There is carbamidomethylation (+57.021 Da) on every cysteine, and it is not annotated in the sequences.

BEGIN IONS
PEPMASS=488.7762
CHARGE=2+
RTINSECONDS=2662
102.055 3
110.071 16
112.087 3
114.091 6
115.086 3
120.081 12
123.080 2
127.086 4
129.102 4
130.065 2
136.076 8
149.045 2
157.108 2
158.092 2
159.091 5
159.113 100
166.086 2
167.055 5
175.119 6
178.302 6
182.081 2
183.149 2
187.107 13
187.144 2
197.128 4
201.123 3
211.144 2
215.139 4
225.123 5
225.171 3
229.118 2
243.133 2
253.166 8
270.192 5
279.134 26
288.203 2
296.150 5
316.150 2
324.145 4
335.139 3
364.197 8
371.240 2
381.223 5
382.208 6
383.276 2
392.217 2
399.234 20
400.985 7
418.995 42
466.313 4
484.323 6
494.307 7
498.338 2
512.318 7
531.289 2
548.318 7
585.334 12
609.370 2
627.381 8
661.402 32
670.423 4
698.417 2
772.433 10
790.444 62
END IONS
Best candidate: SVELRLPY (almost certain, 99%)
Modifications: none
Backbone bonds with an ion: 6 of 7
Protein: Chitin-binding type-4 domain-containing protein (O3P69_002488, A0AAW0UNA1)
Protein positions: 156-163
Species: Scylla paramamosain
Precursor neutral mass: 975.538 Da
Ions assigned: 102.06: immonium E; 112.09: immonium R-NH3; 136.08: immonium Y; 159.11: a2; 182.08: y1; 183.15: internal LP-CO; 187.11: b2; 201.12: internal VE-CO; 211.14: internal LP; 215.14: internal EL-CO; 225.12: internal EL-H2O; 229.12: internal VE; 243.13: internal EL; 270.19: internal LR; 279.13: y2; 316.15: b3; 381.22: internal ELR-H2O; 383.28: internal LRL; 392.22: y3; 399.23: internal ELR; 512.32: internal ELRL; 531.29: y4-NH3; 548.32: y4; 585.33: b5; 661.40: y5; 670.42: a6; 698.42: b6; 772.43: y6-H2O; 790.44: y6

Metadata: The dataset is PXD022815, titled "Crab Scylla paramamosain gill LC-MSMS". The sample under study is from Scylla paramamosain. Proteins were cut into peptides with trypsin. Recorded with HCD fragmentation (instrument: Orbitrap Fusion Lumos).